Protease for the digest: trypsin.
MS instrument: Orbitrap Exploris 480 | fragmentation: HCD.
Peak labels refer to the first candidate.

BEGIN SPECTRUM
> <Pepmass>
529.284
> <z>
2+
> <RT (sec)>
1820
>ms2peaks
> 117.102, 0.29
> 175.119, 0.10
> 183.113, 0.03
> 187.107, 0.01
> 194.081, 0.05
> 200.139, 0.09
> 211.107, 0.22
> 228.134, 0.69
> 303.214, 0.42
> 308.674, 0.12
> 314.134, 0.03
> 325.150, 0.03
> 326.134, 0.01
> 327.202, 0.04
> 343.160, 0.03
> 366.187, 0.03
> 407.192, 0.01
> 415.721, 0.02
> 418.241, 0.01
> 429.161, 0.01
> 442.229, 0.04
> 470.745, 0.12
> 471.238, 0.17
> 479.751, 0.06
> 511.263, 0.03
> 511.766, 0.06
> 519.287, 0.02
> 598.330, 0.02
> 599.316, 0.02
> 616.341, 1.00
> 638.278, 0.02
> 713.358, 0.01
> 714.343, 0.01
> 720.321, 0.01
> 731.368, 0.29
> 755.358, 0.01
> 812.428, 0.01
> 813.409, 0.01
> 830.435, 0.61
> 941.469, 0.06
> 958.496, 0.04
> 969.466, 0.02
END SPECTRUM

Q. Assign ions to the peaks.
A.
| m/z | ion |
|---|---|
| 616.341 | y5 |
| 228.134 | b2 |
| 830.435 | y7 |
| 303.214 | y2 |
| 731.368 | y6 |
| 211.107 | b2-NH3 |
| 471.238 | y8-NH3^2 |
| 470.745 | y8-H2O^2 |
| 308.674 | y5^2 |
| 175.119 | y1 |
| 200.139 | a2 |
| 941.469 | y8-NH3 |
| 479.751 | y8^2 |
| 327.202 | b3 |
| 442.229 | b4 |
| 958.496 | y8 |
| 314.134 | internal DPT |
| 343.160 | internal QVD |
| 366.187 | y6^2 |
| 415.721 | y7^2 |
| 519.287 | y4 |
| 599.316 | y5-NH3 |
| 598.330 | y5-H2O |
| 418.241 | y3 |
| 713.358 | y6-H2O |
| 755.358 | b7 |
| 714.343 | y6-NH3 |
| 429.161 | internal DPTD |
| 812.428 | y7-H2O |
| 813.409 | y7-NH3 |

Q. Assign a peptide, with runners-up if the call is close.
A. VQVDPTDKR - 99%

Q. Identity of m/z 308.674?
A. Ion: y5^2. m/z: 308.674. Corresponds to the last 5 residues (PTDKR), charge 2+.

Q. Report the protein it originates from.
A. Oleosin S2-2 (S2, C3S7F1, Brassica napus), residues 8 to 16.

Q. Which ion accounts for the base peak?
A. For m/z 616.341, the assignment is y5: the last 5 residues (PTDKR), charge 1+.